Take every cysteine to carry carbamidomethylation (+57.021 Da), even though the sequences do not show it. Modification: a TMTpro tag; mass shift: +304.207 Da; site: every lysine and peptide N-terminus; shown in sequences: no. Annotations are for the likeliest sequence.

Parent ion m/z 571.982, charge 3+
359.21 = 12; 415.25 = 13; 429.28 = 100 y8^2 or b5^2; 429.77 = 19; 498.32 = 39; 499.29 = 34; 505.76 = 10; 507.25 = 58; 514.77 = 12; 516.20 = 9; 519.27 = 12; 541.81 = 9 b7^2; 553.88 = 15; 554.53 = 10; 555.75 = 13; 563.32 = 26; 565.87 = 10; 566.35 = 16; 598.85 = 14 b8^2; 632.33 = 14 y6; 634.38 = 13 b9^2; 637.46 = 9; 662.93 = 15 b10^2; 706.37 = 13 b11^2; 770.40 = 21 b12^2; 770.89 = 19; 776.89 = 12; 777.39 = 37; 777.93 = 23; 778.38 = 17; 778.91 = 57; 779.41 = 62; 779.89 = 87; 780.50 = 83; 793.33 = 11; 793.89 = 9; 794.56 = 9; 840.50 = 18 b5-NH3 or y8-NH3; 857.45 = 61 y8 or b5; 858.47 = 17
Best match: RPLGEPQNAGSQR
P(correct): 99%
Chemical formula: C65[13C]7H121N23[15N]2O23
Explained intensity: 27%
Backbone bonds with an ion: 6 of 12
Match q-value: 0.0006
Protein: Alkanesulfonate monooxygenase (KY5_1431, A0A291Q419)
Taxon: Streptomyces formicae
Order not fixed by the main ion series: R1-Q7

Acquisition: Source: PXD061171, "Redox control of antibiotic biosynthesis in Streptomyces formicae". Sample: Streptomyces formicae. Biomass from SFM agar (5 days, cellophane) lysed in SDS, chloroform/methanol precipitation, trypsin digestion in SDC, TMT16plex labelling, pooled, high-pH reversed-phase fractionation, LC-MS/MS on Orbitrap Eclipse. Recorded for this sample: material: whole-cell biomass; medium: SFM agar; time: 5 days growth. Protease: trypsin. Fragmentation: CID; instrument: Orbitrap Eclipse. Fragment tolerance: 0.5 m/z.